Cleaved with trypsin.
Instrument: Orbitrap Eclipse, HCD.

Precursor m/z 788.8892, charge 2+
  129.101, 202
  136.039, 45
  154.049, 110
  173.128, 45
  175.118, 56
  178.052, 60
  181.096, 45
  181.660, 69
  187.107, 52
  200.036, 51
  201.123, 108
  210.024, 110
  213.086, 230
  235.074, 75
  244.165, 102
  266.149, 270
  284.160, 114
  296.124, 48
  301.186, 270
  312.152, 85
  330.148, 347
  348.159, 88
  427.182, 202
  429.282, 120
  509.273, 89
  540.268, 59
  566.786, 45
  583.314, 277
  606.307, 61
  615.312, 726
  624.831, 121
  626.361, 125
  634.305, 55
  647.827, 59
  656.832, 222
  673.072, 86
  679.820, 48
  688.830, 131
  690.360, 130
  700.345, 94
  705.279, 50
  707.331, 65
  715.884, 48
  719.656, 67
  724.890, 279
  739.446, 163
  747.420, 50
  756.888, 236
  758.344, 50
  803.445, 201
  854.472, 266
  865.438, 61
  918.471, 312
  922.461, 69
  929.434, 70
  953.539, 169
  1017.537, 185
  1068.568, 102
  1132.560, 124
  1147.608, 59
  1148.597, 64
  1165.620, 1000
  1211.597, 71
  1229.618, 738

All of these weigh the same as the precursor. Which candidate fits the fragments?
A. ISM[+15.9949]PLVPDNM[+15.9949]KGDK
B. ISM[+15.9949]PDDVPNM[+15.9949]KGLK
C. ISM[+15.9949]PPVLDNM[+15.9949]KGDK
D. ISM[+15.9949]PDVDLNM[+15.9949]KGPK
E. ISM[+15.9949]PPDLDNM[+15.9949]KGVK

ISM[+15.9949]PDVDLNM[+15.9949]KGPK, labeled D.

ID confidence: confident
Fragment annotation:
| m/z | ion |
|---|---|
| 129.101 | y(1)-H2O |
| 173.128 | a(2) |
| 201.123 | b(2) |
| 213.086 | internal PD |
| 235.074 | internal SM[+15.9949] |
| 244.165 | y(2) |
| 284.160 | y(3)-NH3 |
| 301.186 | y(3) |
| 330.148 | b(3)-H2O |
| 348.159 | b(3) |
| 427.182 | internal PDVD |
| 429.282 | y(4) |
| 509.273 | y(9)++ |
| 540.268 | internal PDVDL |
| 566.786 | y(10)++ |
| 583.314 | y(11)-CH4SO++ |
| 606.307 | y(11)-H2O++ |
| 615.312 | y(11)++ |
| 626.361 | y(6)-CH4SO |
| 656.832 | y(12)-CH4SO++ |
| 679.820 | y(12)-H2O++ |
| 688.830 | y(12)++ |
| 690.360 | y(6) |
| 739.446 | y(7)-CH4SO |
| 756.888 | precursor-CH4SO++ |
| 803.445 | y(7) |
| 854.472 | y(8)-CH4SO |
| 918.471 | y(8) |
| 953.539 | y(9)-CH4SO |
| 1017.537 | y(9) |
| 1068.568 | y(10)-CH4SO |
| 1132.560 | y(10) |
| 1165.620 | y(11)-CH4SO |
| 1211.597 | y(11)-H2O |
| 1229.618 | y(11) |